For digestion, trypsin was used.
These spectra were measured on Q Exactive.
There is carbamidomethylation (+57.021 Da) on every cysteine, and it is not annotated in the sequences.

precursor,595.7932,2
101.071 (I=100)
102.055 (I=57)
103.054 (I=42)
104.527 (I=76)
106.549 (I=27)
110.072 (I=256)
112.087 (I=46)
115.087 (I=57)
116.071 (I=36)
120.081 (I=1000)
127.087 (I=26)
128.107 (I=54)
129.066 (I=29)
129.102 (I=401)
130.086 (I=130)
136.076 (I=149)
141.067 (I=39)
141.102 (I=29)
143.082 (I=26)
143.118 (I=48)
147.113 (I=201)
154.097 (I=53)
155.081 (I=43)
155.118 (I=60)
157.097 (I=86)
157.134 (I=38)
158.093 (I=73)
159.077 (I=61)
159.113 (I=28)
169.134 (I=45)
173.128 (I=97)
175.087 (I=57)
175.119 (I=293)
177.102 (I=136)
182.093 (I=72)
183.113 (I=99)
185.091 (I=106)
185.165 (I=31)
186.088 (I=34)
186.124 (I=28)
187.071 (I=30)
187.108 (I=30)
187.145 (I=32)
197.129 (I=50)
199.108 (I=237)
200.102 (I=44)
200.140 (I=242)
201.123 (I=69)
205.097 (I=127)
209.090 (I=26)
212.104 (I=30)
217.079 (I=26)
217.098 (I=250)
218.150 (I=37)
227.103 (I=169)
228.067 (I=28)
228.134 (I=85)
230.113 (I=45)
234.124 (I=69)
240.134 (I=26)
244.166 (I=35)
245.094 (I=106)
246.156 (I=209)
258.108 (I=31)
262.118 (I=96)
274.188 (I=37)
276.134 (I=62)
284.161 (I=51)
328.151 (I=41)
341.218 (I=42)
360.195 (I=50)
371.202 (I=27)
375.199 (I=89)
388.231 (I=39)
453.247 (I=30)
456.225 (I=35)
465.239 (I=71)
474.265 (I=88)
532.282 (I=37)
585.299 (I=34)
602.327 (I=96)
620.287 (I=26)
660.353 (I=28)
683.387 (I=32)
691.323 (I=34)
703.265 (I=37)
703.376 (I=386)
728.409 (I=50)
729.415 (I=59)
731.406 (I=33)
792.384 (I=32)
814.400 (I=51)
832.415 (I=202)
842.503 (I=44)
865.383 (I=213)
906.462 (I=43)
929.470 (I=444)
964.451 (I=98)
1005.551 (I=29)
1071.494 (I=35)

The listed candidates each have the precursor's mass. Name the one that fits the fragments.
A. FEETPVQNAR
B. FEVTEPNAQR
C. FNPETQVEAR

FNPETQVEAR, candidate C. Tally of matched b and y ions: 3 for A, 2 for B and 10 for C.

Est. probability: 99%
Fragment assignments: 120.081 (imm F); 929.470 (y8); 703.376 (y6); 175.119 (y1); 246.156 (y2); 832.415 (y7); 245.094 (b2-NH3); 101.071 (imm Q); 262.118 (b2); 602.327 (y5); 375.199 (y3); 474.265 (y4); 158.093 (y1-NH3); 465.239 (y8 2+); 234.124 (a2); 102.055 (imm E); 814.400 (y7-H2O); 112.087 (imm R-NH3); 328.151 (int PET); 585.299 (y5-NH3)